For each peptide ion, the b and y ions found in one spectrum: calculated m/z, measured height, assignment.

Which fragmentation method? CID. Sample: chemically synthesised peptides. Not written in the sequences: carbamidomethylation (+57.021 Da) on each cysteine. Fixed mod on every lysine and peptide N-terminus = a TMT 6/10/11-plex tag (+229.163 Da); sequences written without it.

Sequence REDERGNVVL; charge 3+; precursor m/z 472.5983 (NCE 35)
{593.312, 999} b8^2+
{642.847, 806} b9^2+
{386.271, 649} b1
{315.674, 508} b3^2+
{543.778, 175} b7^2+
{786.447, 123} y7
{630.341, 105} b3
{380.195, 53} b4^2+
{231.170, 35} y2
{258.161, 35} b2^2+
{458.246, 35} b5^2+
{657.404, 35} y6

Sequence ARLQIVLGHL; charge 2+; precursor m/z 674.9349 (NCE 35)
{609.388, 999} b9^2+
{1080.709, 450} b8
{1023.688, 310} b7
{540.858, 280} b8^2+
{910.604, 280} b6
{512.347, 150} b7^2+
{439.266, 130} y4
{269.161, 120} y2
{326.182, 120} y3
{455.805, 100} b6^2+
{811.535, 100} b5
{538.335, 90} y5
{698.451, 50} b4
{457.308, 30} b2
{651.419, 30} y6
{269.671, 20} y5^2+
{406.271, 20} b5^2+
{524.835, 20} y9^2+
{570.393, 20} b3
{892.561, 20} y8
{301.207, 10} b1
{1048.663, 10} y9

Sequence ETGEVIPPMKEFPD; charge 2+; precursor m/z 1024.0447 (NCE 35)
{1189.612, 999} y8
{858.477, 989} b6
{909.000, 579} b12^2+
{745.393, 529} b5
{835.465, 320} b11^2+
{646.325, 270} b4
{1302.697, 100} y9
{770.944, 90} b10^2+
{955.530, 60} b7
{957.526, 60} b13^2+
{1092.560, 60} y7
{864.466, 40} y5
{995.507, 40} y6
{1401.765, 40} y10
{359.213, 30} b1
{460.260, 30} b2
{517.282, 30} b3
{1688.877, 20} y13
{701.386, 10} y10^2+
{844.942, 10} y13^2+
{1183.623, 10} b9

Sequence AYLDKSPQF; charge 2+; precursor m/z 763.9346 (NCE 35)
{692.382, 999} b4
{835.488, 879} y5
{681.395, 539} b8^2+
{568.839, 430} b6^2+
{1136.672, 190} b6
{1063.599, 180} y7
{525.323, 170} b5^2+
{950.514, 170} y6
{1226.662, 160} y8
{464.271, 150} b2
{301.207, 140} b1
{577.355, 140} b3
{391.198, 90} y3
{1049.640, 70} b5
{617.366, 60} b7^2+
{478.230, 20} y4

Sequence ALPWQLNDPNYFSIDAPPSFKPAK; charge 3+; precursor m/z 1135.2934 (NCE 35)
{700.937, 999} y9^2+
{1167.636, 859} b8
{1329.829, 759} y8
{665.418, 669} y8^2+
{1495.794, 380} y22^2+
{1119.122, 360} y16^2+
{544.366, 260} y3
{1232.777, 240} y7
{1430.757, 240} b21^2+
{414.291, 210} b2
{1515.894, 210} y10
{825.482, 180} b5
{938.566, 180} b6
{1400.867, 170} y9
{1233.657, 160} y18^2+
{616.892, 130} y7^2+
{1052.609, 130} b7
{858.508, 120} y12^2+
{758.450, 100} y10^2+
{568.366, 90} y6^2+
{814.992, 90} y11^2+
{901.624, 90} y4
{697.423, 80} b4
{1541.795, 80} b11
{932.043, 70} y13^2+
{376.276, 60} y1
{1290.199, 60} y19^2+
{1688.863, 60} b12
{1716.010, 60} y12
{1013.574, 50} y14^2+
{1048.692, 50} y5
{1378.732, 50} b10
{1514.802, 50} b23^2+
{1070.596, 30} y15^2+
{1447.268, 30} y21^2+
{1628.978, 30} y11
{1775.895, 30} b13
{1863.078, 30} y13
{451.315, 20} y4^2+
{524.850, 20} y5^2+
{1176.636, 20} y17^2+
{1479.284, 20} b22^2+
{1552.337, 20} y23^2+
{1888.979, 20} b14

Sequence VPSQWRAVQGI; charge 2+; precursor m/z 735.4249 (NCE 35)
{1141.611, 999} y10
{329.239, 350} b1
{641.382, 210} b4
{492.285, 60} b6^2+
{669.878, 60} b10^2+
{577.338, 30} b8^2+
{829.468, 30} y7
{1044.558, 30} y9
{513.323, 20} b3
{527.803, 20} b7^2+
{571.309, 20} y10^2+
{643.389, 20} y6
{827.461, 20} b5
{1153.668, 20} b8
{957.526, 10} y8

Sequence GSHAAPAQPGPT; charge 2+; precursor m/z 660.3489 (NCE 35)
{949.505, 999} b8
{371.193, 500} y4
{653.357, 150} b5
{475.256, 120} b8^2+
{217.118, 100} y2
{552.293, 100} b10^2+
{582.320, 70} b4
{821.447, 60} b7
{274.140, 30} y3
{600.820, 30} b11^2+
{667.341, 30} y7
{738.378, 30} y8
{1103.579, 30} b10
{499.251, 20} y5
{511.283, 20} b3
{523.783, 20} b9^2+

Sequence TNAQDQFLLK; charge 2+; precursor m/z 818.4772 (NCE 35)
{759.383, 999} b5
{376.276, 699} y1
{877.571, 599} y5
{602.444, 430} y3
{1147.594, 310} b8
{1260.679, 290} b9
{489.360, 270} y2
{1034.510, 250} b7
{992.598, 210} y6
{1120.656, 200} y7
{887.442, 190} b6
{644.357, 170} b4
{516.298, 150} b3
{749.512, 150} y4
{1305.736, 110} y9
{445.261, 90} b2
{1191.693, 80} y8
{331.218, 70} b1
{596.350, 40} y8^2+
{560.832, 30} y7^2+
{439.289, 20} y5^2+
{653.372, 20} y9^2+

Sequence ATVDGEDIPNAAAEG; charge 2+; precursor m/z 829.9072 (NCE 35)
{1030.525, 999} b8
{629.289, 490} y7
{1312.658, 50} b11
{1383.695, 50} b12
{742.373, 40} y8
{917.441, 40} b7
{616.350, 30} b4
{802.414, 30} b6
{501.323, 20} b3
{1043.464, 20} y11
{1241.621, 20} b10
{1454.732, 20} b13
{347.156, 10} y4
{857.400, 10} y9

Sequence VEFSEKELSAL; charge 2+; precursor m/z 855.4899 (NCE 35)
{754.424, 999} b9^2+
{710.908, 799} b8^2+
{789.943, 759} b10^2+
{654.366, 749} b7^2+
{458.281, 190} b2
{1252.699, 180} y9
{1381.741, 180} y10
{589.845, 170} b6^2+
{889.556, 150} y6
{821.424, 140} b5
{1105.630, 130} y8
{329.239, 80} b1
{605.350, 60} b3
{692.382, 60} b4
{1018.598, 50} y7
{1178.682, 20} b6
{1307.725, 20} b7

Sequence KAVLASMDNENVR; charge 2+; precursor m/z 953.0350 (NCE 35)
{631.316, 999} y5
{1274.754, 961} b8
{1318.642, 302} y12
{757.534, 264} b3
{816.445, 245} b11^2+
{870.618, 207} b4
{587.428, 189} b1
{658.465, 189} b2
{1148.536, 189} y10
{1247.605, 170} y11
{1035.452, 151} y9
{865.979, 132} b12^2+
{1730.951, 132} b12
{941.655, 113} b5
{964.415, 113} y8
{759.424, 94} b10^2+
{1517.840, 94} b10
{388.230, 75} y3
{637.881, 75} b8^2+
{746.343, 75} y6
{877.383, 75} y7
{1028.687, 57} b6
{1159.727, 57} b7
{1631.883, 57} b11
{517.273, 38} y4
{659.825, 38} y12^2+
{694.902, 38} b9^2+
{1388.797, 38} b9